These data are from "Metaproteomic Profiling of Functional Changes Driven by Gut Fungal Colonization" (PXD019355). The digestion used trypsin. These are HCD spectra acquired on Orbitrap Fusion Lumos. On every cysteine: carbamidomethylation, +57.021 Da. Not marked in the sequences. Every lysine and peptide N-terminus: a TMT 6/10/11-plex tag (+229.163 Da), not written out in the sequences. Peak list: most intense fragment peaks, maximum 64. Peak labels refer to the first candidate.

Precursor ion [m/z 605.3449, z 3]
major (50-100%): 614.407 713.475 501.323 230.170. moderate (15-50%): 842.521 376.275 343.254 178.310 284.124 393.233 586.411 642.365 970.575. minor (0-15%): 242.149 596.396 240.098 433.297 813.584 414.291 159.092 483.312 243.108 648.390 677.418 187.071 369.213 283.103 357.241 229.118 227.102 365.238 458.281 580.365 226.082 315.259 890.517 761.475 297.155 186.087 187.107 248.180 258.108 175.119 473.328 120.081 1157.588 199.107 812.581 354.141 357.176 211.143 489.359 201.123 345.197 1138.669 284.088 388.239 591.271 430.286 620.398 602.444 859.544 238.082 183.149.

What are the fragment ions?
186.087 is y2-H2O, 187.071 is y2-NH3, 187.107 is int(VS), 201.123 is int(SI), 229.118 is int(VE), 230.170 is intact tag, 240.098 is int(EQ-H2O), 242.149 is int(LQ), 243.108 is int(QN), 258.108 is int(EQ), 315.259 is a1, 343.254 is b1, 357.176 is int(VEQ), 414.291 is b2, 473.328 is a3, 483.312 is b3-H2O, 501.323 is b3, 586.411 is a4, 596.396 is b4-H2O, 614.407 is b4, 713.475 is b5, 842.521 is b6, 970.575 is b7, 1138.669 is b9-H2O

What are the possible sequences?
LASIVEQVSVLQNQG (confidence 99%)

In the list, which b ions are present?
b1, b2, b3, b4, b5, b6 and b7.

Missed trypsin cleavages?
No, none.

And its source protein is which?
Delta-1-pyrroline-5-carboxylate synthase (Aldh18a1, Q9Z110), residues 95 to 109.

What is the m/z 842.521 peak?
At m/z 842.521: b6, corresponding to the first 6 residues (LASIVE), charge 1+.